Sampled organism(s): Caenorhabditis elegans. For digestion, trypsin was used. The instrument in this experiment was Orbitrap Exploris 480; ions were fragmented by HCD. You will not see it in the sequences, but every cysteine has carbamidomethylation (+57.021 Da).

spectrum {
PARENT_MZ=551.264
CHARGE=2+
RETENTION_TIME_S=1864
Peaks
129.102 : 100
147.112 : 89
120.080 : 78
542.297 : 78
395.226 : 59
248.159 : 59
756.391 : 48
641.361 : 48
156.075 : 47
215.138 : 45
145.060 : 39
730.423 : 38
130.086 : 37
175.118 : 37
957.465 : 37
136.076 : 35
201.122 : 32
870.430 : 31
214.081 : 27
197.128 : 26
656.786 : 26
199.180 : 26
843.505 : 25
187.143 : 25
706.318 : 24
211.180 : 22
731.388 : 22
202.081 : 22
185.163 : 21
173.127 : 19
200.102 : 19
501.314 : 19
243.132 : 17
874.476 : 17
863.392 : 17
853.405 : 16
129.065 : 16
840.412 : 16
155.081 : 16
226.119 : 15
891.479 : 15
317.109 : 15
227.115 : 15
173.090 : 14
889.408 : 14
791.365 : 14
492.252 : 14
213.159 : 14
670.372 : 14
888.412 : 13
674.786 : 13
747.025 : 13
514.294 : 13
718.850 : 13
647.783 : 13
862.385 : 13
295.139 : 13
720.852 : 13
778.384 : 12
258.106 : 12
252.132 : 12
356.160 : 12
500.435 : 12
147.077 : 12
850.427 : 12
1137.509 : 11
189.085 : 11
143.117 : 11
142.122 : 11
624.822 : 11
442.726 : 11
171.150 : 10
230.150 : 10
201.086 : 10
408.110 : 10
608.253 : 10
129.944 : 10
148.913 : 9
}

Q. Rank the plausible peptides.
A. GSSNDVFFTK
Match probability: 99%

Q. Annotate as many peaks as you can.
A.
mz,ion
147.11,y_1
248.16,y_2
395.23,y_3
542.30,y_4
641.36,y_5
756.39,y_6
870.43,y_7
957.47,y_8
145.06,b_2
129.10,y_1-H2O
130.09,y_1-NH3
230.15,y_2-H2O
853.41,y_7-NH3
214.08,b_3-H2O
317.11,int. SND
120.08,imm F

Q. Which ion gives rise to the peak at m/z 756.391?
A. Assignment for m/z 756.391: y_6, i.e. the last 6 residues (DVFFTK), charge 1+.

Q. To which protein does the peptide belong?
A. Death domain-containing protein (thoc-1, Q9N5E3), residues 283 to 292.

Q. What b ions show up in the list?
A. b2.

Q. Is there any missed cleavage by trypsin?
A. Missed sites: 0.